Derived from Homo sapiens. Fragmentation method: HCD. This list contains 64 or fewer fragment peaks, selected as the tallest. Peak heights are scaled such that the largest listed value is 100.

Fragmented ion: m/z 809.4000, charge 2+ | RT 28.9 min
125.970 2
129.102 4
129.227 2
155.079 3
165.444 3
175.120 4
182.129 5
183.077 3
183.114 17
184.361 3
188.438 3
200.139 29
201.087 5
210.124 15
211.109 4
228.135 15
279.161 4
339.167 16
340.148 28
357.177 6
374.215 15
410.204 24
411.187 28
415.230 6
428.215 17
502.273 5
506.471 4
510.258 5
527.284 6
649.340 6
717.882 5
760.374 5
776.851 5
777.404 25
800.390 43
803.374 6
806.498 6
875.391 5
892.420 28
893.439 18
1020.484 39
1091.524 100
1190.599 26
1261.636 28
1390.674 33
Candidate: QVEAVAQDQFQGAAR (99%)
PTMs: none | Chemical formula: C68H108N22O24 | Share of listed intensity explained: 86% | Backbone bonds with an ion: 11 of 14 | Measured neutral mass: 1616.785 Da | Stretches of unproven order: Q1-V2, G12-A14
Identified fragments: {"y1": 175.120, "internal-EA-18": 183.077, "a2": 200.139, "internal-EA": 201.087, "b2-18": 210.124, "b2-17": 211.109, "b2": 228.135, "b3-18": 339.167, "b3-17": 340.148, "b3": 357.177, "y4": 374.215, "b4-18": 410.204, "b4-17": 411.187, "b4": 428.215, "y5": 502.273, "b5-17": 510.258, "b5": 527.284, "y6": 649.340, "y7-17": 760.374, "y7": 777.404, "precursor-18(2+)": 800.390, "y8-17": 875.391, "y8": 892.420, "y9": 1020.484, "y10": 1091.524, "y11": 1190.599, "y12": 1261.636, "y13": 1390.674}